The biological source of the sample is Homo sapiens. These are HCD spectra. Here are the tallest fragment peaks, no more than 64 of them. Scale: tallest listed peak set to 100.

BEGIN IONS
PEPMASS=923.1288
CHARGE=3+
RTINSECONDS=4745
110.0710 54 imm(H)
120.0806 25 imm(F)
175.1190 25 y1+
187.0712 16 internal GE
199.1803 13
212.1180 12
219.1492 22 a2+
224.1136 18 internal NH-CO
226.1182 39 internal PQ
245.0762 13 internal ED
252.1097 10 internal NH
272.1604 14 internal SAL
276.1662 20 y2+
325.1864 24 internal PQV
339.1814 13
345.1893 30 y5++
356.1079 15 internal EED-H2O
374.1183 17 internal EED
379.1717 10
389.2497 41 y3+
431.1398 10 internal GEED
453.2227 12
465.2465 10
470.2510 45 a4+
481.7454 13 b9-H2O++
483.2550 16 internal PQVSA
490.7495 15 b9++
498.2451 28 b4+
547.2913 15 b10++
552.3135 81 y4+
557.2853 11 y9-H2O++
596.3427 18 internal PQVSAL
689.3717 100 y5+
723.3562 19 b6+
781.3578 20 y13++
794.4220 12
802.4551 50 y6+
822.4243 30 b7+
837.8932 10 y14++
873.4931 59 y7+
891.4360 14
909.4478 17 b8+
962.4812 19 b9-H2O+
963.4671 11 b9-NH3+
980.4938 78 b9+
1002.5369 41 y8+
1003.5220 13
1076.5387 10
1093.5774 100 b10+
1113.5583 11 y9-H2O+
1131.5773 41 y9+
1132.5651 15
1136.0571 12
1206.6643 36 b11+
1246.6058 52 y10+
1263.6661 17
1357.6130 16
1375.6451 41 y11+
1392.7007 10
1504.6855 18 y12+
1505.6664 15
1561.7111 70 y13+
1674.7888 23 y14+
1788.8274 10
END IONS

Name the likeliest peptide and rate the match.
FVNHPQVSALLGEEDEEALHYLTR, probability 99%

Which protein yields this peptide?
Protein SET (SET, Q01105), residues 99 to 122.